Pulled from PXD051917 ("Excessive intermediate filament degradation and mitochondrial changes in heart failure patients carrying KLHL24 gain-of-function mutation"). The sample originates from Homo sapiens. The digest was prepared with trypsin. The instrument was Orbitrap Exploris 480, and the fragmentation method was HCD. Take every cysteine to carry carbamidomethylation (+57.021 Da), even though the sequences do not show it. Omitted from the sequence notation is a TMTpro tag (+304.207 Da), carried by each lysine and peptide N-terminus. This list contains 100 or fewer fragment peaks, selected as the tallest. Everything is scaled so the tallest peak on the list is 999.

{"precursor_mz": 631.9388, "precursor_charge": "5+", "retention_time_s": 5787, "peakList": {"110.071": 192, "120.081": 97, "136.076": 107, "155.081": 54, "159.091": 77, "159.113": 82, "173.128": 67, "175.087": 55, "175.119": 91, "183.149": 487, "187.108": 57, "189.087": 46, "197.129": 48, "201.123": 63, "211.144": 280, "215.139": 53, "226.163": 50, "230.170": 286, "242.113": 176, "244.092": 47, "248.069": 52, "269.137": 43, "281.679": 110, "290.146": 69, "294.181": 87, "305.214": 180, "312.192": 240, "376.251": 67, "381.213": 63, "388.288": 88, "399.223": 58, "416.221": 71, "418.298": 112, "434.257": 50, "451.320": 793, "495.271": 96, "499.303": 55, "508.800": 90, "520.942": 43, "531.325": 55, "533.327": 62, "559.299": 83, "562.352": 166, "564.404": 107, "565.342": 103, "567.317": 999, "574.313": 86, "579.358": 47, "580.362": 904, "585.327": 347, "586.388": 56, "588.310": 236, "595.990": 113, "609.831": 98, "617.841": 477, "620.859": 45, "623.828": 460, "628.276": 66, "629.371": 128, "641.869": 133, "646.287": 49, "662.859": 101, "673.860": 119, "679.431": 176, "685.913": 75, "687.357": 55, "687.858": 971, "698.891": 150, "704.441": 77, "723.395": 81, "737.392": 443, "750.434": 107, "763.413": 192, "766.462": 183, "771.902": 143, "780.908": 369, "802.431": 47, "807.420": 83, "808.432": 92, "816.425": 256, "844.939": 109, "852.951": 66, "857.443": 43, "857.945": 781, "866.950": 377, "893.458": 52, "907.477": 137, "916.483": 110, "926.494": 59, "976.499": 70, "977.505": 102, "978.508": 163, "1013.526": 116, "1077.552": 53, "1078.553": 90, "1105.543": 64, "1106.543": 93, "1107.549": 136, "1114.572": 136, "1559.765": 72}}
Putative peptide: ETSRPNWAQVSATVPITSCSVEK, very high, 99%
Monoisotopic mass: 3154.6578 Da
Precursor mass error: -0.1 ppm
Matched intensity: 58%
Bonds covered: 17 of 22
Organism: Homo sapiens
Measured neutral mass: 3154.658 Da
Residues the ladder does not order: T2-N6, P15-I16
Matched peaks:
| m/z | ion |
|---|---|
| 451.320 | y1 +K |
| 226.163 | y1²⁺ |
| 580.362 | y2 +E |
| 679.431 | y3 +V |
| 766.462 | y4 +S |
| 926.494 | y5 +C |
| 1013.526 | y6 +S |
| 1114.572 | y7 +T |
| 662.859 | y9²⁺ +PI |
| 434.257 | b1 +E |
| 495.271 | b6²⁺ |
| 588.310 | b7²⁺ +W |
| 623.828 | b8²⁺ +A |
| 687.858 | b9²⁺ +Q |
| 737.392 | b10²⁺ +V |
| 780.908 | b11²⁺ +S |
| 816.425 | b12²⁺ +A |
| 866.950 | b13²⁺ +T |
| 916.483 | b14²⁺ +V |
| 562.352 | y2-H2O |
| 281.679 | y2-H2O²⁺ |
| 381.213 | b4-NH3²⁺ |
| 771.902 | b11-H2O²⁺ |
| 807.420 | b12-H2O²⁺ |
| 857.945 | b13-H2O²⁺ |
| 907.477 | b14-H2O²⁺ |
| 159.113 | internal VS-CO |
| 173.128 | internal TV-CO |
| 183.149 | internal PI-CO |
| 187.108 | internal VS |
| 189.087 | internal TS |
| 197.129 | internal VP |
| 201.123 | internal TV |
| 211.144 | internal PI |
| 215.139 | internal IT |
| 248.069 | internal SC |
| 294.181 | internal PIT-H2O |
| 312.192 | internal PIT |
| 399.223 | internal PITS |
| 646.287 | internal PITSCS |
| 159.091 | W immonium |
| 305.214 | whole tag |